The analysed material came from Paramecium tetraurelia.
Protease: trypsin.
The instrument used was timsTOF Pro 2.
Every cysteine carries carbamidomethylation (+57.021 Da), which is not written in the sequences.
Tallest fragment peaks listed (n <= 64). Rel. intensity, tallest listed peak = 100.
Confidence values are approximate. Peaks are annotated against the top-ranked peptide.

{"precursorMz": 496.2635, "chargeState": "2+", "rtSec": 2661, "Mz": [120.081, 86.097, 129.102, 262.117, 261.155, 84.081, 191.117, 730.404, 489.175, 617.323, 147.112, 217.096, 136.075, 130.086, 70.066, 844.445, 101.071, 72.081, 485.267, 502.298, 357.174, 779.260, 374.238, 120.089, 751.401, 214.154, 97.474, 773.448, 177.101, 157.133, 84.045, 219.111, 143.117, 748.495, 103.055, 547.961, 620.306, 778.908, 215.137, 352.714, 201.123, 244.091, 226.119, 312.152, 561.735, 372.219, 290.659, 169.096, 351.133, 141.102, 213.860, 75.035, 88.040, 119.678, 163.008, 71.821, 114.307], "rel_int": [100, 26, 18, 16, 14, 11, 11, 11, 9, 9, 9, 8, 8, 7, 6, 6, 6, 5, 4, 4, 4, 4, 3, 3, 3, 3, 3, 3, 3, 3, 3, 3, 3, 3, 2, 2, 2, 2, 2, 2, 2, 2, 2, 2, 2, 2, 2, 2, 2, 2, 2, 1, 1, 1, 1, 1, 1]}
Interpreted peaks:
147.112: y1+
261.155: y2+
374.238: y3+
502.298: y4+
617.323: y5+
730.404: y6+
844.445: y7+
262.117: b2+
129.102: y1-H2O+
130.086: y1-NH3+
485.267: y4-NH3+
244.091: int. DQ
357.174: int. LDQ
84.045: immonium Q-NH3
84.081: immonium K-NH3
86.097: immonium L/I
88.040: immonium D
101.071: immonium Q
120.081: immonium F
Putative peptide: FNLDQLNK, probability 0.99
Mods: none; Calculated monoisotopic mass: 990.5134 Da; Neutral mass: 990.512 Da; Order taken from the database: none